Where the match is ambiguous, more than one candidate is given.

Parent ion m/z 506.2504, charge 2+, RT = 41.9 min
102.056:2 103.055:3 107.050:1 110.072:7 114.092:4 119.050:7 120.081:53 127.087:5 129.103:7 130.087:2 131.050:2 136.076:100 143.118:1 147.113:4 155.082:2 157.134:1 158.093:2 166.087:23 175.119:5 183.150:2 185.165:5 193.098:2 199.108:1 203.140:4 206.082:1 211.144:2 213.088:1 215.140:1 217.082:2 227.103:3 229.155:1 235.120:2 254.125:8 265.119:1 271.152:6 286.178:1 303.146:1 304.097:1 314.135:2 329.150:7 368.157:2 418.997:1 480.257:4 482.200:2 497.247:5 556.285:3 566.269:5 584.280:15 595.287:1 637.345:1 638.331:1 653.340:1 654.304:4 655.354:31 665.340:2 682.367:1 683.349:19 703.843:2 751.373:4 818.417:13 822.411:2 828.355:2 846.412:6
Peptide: NRPESVYF
Confidence in the match: confident
Competing matches: none found
Mods: none
Elemental formula: C46H66N12O14
Precursor error: +4.1 ppm
Bonds covered: 5 of 7
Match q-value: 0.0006
Protein: SMB domain-containing protein (F6VTD3)
Organism: Equus caballus
Termini: one end was not made by the enzyme
Stretches of unproven order: N1-R2, P3-E4
Identified fragments:
* 102.06 = imm E
* 120.08 = imm F
* 136.08 = imm Y
* 166.09 = y1
* 199.11 = int. PE-28
* 217.08 = int. ES
* 227.10 = int. PE
* 254.13 = b2-17
* 271.15 = b2
* 314.14 = int. PES
* 329.15 = y2
* 497.25 = b4
* 556.29 = a5
* 566.27 = b5-18
* 584.28 = b5
* 655.35 = a6
* 665.34 = b6-18
* 683.35 = b6
* 818.42 = a7
* 846.41 = b7

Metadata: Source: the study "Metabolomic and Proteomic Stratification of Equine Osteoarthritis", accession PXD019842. Sample from Equus caballus. The sample: material: synovial fluid; extract: ProteoMiner depleted. Digestion enzyme: trypsin. The peptides were measured on Q Exactive.